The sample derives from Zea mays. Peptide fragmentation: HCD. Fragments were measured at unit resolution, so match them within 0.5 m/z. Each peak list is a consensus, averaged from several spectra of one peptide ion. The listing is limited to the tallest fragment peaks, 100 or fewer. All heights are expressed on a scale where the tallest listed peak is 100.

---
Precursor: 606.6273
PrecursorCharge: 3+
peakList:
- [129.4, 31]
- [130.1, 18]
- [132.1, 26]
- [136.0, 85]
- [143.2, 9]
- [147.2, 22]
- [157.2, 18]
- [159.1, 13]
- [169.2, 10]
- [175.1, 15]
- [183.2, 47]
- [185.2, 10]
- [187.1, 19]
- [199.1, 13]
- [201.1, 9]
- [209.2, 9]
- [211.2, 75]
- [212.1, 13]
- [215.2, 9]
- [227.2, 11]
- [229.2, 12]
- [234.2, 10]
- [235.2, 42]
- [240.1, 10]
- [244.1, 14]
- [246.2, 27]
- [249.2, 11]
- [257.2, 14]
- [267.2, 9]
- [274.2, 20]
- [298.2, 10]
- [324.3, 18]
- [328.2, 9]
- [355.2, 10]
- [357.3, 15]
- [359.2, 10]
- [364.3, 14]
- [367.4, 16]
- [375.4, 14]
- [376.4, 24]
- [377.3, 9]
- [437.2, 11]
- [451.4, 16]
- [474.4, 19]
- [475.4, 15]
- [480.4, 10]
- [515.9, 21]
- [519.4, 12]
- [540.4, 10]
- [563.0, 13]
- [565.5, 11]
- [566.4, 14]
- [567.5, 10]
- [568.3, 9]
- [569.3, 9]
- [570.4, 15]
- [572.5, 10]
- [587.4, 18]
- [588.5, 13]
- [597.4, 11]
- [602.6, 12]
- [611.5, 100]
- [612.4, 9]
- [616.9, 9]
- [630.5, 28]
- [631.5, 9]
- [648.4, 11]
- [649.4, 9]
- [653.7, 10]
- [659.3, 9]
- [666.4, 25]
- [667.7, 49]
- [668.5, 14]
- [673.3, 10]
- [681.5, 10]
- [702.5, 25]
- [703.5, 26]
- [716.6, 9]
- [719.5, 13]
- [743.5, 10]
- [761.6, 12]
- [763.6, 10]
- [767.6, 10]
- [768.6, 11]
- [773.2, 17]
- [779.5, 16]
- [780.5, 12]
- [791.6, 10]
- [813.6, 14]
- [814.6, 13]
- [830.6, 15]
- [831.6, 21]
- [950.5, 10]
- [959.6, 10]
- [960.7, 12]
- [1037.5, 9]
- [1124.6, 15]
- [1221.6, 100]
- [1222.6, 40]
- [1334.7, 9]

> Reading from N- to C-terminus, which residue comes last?
R = arginine.

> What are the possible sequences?
LC[Carbamidomethyl]PLLPSSSC[Carbamidomethyl]HDIYR
Confidence: secure
Alternative assignments: n/a

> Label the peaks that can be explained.
136.0: imm Y, 157.2: y1-18, 175.1: y1, 246.2: a2, 274.2: b2, 451.4: y3, 519.4: y8^2+, 563.0: y9^2+, 566.4: y4, 597.4: b5, 611.5: y10^2+, 667.7: y11^2+, 703.5: y5, 773.2: y13^2+, 950.5: y7, 1037.5: y8, 1124.6: y9, 1221.6: y10, 1222.6: y10 M+1, 1334.7: y11

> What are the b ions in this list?
b2 and b5.

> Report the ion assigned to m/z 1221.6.
m/z 1221.6 is y10: the last 10 residues (PSSSCHDIYR), charge 1+.

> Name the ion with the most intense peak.
The ion y10 gives the peak at m/z 1221.6; it corresponds to the last 10 residues (PSSSCHDIYR), charge 1+.

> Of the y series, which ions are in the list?
y1, y3, y4, y5, y7, y8, y9, y10, y11 and y13.